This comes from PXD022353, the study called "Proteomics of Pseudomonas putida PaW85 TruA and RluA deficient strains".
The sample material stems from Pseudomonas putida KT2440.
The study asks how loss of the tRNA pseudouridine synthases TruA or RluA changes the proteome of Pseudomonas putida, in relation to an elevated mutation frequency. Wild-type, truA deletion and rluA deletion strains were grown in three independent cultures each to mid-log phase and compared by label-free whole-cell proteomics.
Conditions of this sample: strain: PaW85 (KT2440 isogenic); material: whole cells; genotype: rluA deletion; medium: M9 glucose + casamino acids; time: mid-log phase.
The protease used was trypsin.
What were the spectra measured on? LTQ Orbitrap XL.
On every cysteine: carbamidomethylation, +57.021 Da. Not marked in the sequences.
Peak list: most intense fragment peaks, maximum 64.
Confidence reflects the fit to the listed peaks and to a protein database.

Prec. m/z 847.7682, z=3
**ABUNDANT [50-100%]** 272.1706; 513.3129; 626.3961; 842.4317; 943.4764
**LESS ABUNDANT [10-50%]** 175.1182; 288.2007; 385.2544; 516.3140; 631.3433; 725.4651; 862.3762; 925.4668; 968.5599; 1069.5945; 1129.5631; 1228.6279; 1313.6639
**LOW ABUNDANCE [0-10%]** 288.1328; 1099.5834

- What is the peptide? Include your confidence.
  * AASDRELVTWVDETDQVLGALPR 0.99

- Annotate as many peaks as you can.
  175.1182	y1
272.1706	y2
288.1328	int. TW
385.2544	y3
513.3129	y5
626.3961	y6
725.4651	y7
842.4317	b8
925.4668	b9-18
943.4764	b9
1069.5945	y10
1129.5631	b10
1228.6279	b11
1313.6639	y12

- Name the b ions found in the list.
  b8, b9, b10 and b11.